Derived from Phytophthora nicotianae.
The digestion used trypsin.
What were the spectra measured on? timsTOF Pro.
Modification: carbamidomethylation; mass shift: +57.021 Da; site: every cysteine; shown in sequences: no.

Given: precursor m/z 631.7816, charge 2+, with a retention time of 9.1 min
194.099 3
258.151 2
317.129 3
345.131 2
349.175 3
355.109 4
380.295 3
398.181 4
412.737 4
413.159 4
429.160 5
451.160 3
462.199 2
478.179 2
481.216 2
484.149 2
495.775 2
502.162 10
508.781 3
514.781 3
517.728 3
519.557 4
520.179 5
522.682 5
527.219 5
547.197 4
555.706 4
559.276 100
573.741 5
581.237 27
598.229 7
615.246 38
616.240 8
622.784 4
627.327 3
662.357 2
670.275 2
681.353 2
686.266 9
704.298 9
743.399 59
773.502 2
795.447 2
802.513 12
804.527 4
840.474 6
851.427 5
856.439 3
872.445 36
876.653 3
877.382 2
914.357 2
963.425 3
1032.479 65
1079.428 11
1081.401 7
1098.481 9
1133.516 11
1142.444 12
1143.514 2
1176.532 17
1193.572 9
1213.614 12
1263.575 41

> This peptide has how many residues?
Peptide length = 11 residues.

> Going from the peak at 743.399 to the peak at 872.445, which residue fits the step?
Observed difference: 129.046. Matching residue: glutamate (E). Residue mass: 129.043.

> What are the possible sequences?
{"ETCELAPGEEK": "confident, 99%"}

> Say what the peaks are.
559.276,y5
1032.479,y9
743.399,y7
615.246,b5-H2O
872.445,y8
1133.516,y10
502.162,b4-H2O
704.298,b6
520.179,b4
622.784,parent-H2O²⁺
258.151,y2-H2O

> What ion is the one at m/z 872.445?
The peak at m/z 872.445 is y8: the last 8 residues (ELAPGEEK), charge 1+.

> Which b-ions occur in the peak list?
b4 and b6.